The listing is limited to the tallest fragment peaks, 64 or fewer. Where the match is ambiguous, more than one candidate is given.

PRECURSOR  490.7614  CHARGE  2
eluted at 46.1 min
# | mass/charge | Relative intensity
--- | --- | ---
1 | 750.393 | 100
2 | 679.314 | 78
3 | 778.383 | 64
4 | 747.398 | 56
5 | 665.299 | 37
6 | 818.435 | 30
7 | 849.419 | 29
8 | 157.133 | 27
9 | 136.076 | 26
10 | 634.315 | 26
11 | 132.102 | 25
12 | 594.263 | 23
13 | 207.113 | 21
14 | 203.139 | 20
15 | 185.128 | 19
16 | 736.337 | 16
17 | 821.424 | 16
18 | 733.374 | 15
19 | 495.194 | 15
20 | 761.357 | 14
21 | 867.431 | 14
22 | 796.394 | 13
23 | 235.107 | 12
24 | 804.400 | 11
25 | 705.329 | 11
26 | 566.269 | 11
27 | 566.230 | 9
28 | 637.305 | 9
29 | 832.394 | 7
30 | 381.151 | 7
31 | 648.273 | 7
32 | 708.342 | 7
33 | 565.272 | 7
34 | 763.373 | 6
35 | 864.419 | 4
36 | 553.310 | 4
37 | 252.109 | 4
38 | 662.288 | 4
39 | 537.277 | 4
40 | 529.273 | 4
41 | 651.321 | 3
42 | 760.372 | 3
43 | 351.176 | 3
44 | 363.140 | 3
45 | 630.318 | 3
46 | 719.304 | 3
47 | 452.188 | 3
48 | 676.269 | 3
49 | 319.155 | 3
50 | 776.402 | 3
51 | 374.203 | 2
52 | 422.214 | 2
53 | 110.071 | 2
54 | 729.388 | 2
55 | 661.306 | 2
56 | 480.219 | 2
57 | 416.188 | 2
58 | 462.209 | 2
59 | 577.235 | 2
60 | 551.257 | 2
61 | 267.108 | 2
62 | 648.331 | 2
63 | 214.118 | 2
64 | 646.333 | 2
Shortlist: {"LANEHNVAL": 0.99}
Calculated mass: 979.5087 Da; Precursor mass error: -0.5 ppm; Matched intensity: 57%; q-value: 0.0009; Species: Homo sapiens; Precursor neutral mass: 979.508 Da
Marked peaks: 110.071 = immonium H, 132.102 = y1, 157.133 = a2, 185.128 = b2, 203.139 = y2, 351.176 = internal HNV, 363.140 = internal NEH-H2O, 381.151 = internal NEH, 422.214 = internal HNVA, 452.188 = internal ANEH, 480.219 = internal EHNV, 495.194 = internal NEHN, 537.277 = a5, 553.310 = y5, 565.272 = b5, 651.321 = a6, 661.306 = b6-H2O, 662.288 = b6-NH3, 679.314 = b6, 750.393 = a7, 760.372 = b7-H2O, 761.357 = b7-NH3, 778.383 = b7, 796.394 = y7, 821.424 = a8, 832.394 = b8-NH3, 849.419 = b8, 867.431 = y8

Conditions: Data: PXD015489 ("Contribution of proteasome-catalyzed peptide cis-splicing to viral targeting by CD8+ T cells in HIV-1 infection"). Sample: Homo sapiens. The sample: strain: CD4.221 HLA-C*03:03 transfectant; material: B cell line cells; treatment: HIV-1 NL4-3 infection; extract: HLA class I-bound peptides (W6/32 immunoprecipitation). Sample preparation did not include digestion with a protease. Which instrument? Orbitrap Fusion Lumos.